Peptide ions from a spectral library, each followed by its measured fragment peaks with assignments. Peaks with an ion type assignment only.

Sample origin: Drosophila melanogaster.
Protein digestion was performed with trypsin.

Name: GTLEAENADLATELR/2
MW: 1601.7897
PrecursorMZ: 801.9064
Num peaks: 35
131.082 7 a2
141.066 8 b2-H2O
159.077 13 b2
173.093 6 int AT
175.120 25 y1
183.077 6 int EA-H2O
187.145 9 int TL-CO
197.129 4 int TL-H2O
201.088 12 int EA
215.140 23 int TL
243.135 48 int LE
254.151 91 b3-H2O
271.178 6 y2-NH3
272.162 14 b3
288.205 41 y2
314.173 17 int LEA
344.184 5 int TLE
373.210 10 a4
383.195 14 b4-H2O
401.205 17 b4
417.248 16 y3
444.248 6 a5
454.232 19 b5-H2O
472.244 8 b5
518.296 38 y4
583.276 8 b6-H2O
589.334 58 y5
698.303 6 b7-NH3
702.418 95 y6
817.446 68 y7
888.482 100 y8
985.496 5 y9-NH3
1114.542 20 y10-NH3
1185.579 8 y11-NH3
1314.621 24 y12-NH3
Match confidence: probable

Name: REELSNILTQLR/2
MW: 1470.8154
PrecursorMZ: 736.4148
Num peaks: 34
112.089 4 imm R-NH3
157.110 7 y1-H2O
158.095 8 y1-NH3
175.122 34 y1
230.117 5 int TQ
269.126 4 b2-NH3
271.180 10 y2-NH3
286.153 4 b2
288.208 6 y2
387.201 5 a3
415.201 8 b3
478.270 4 b8++
500.290 7 y4-NH3
517.319 6 y4
528.796 6 b9++
630.405 6 y5
712.341 5 b6-NH3
727.421 14 p-H2O++
727.915 100 p-NH3++
729.366 12 b6
814.456 10 a7
825.421 7 b7-NH3
842.451 19 b7
927.537 7 y8-NH3
938.503 5 b8-NH3
944.562 11 y8
955.535 16 b8
1056.585 9 b9
1057.645 16 y9
1184.645 10 b10
1186.698 12 y10
1269.743 13 a11
1297.732 15 b11
1315.746 15 y11
Match confidence: confident